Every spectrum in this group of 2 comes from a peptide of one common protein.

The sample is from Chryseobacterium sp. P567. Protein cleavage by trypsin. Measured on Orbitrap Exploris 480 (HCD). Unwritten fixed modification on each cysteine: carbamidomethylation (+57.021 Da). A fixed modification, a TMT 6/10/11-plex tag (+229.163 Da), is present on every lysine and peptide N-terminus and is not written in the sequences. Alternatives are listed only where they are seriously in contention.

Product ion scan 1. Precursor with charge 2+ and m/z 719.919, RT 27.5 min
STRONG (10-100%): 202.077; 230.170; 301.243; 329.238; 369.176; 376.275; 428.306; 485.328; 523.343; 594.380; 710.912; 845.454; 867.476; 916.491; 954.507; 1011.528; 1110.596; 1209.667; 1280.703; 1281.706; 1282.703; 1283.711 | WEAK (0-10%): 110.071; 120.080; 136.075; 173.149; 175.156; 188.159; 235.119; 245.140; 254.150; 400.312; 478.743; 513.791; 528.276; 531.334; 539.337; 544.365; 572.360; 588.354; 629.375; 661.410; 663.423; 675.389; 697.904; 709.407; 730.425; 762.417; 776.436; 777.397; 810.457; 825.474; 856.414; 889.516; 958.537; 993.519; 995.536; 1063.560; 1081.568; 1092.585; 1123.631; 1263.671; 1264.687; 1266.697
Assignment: VVGSGTDAFK 0.99
Annotated peaks: 120.080 (immonium F) | 230.170 (tag ion) | 301.243 (a1) | 329.238 (b1) | 376.275 (y1) | 400.312 (a2) | 428.306 (b2) | 485.328 (b3) | 523.343 (y2) | 544.365 (a4) | 572.360 (b4) | 594.380 (y3) | 629.375 (b5) | 709.407 (y4) | 710.912 (prec-H2O++) | 730.425 (b6) | 810.457 (y5) | 845.454 (b7) | 867.476 (y6) | 916.491 (b8) | 954.507 (y7) | 993.519 (y8-H2O) | 1011.528 (y8) | 1063.560 (b9) | 1092.585 (y9-H2O) | 1110.596 (y9)

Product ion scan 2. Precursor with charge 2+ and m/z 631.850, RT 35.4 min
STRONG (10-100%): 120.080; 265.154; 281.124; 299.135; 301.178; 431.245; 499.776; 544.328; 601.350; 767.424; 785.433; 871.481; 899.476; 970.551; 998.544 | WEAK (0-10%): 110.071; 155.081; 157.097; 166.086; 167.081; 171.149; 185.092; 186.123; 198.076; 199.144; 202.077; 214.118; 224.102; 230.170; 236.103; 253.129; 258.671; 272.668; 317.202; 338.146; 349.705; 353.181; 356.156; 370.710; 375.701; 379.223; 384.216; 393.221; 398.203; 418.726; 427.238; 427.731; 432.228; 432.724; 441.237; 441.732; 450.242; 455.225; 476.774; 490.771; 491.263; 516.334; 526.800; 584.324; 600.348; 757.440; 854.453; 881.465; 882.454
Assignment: SNLGPSNVVF 0.99
Annotated peaks: 120.080 (immonium F) | 155.081 (internal GP) | 157.097 (internal PS-CO) | 166.086 (y1) | 167.081 (internal PS-H2O) | 171.149 (internal VV-CO) | 185.092 (internal PS) | 186.123 (internal NV-CO) | 199.144 (internal VV) | 214.118 (internal NV) | 230.170 (tag ion) | 265.154 (y2) | 281.124 (internal PSN-H2O) | 299.135 (internal PSN) | 317.202 (b1) | 356.156 (internal GPSN) | 398.203 (internal PSNV) | 431.245 (b2) | 516.334 (a3) | 544.328 (b3) | 584.324 (b4-NH3) | 601.350 (b4) | 757.440 (a6) | 767.424 (b6-H2O) | 785.433 (b6) | 871.481 (a7) | 881.465 (b7-H2O) | 882.454 (b7-NH3) | 899.476 (b7) | 970.551 (a8) | 998.544 (b8)

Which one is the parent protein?
T9SS type A sorting domain-containing protein (EU348_20210, A0A411DSN7, Chryseobacterium indologenes).

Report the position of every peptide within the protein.
VVGSGTDAFK (61-70), SNLGPSNVVF (234-243).

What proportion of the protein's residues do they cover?
Sequence coverage is 3% (20 of 657 residues).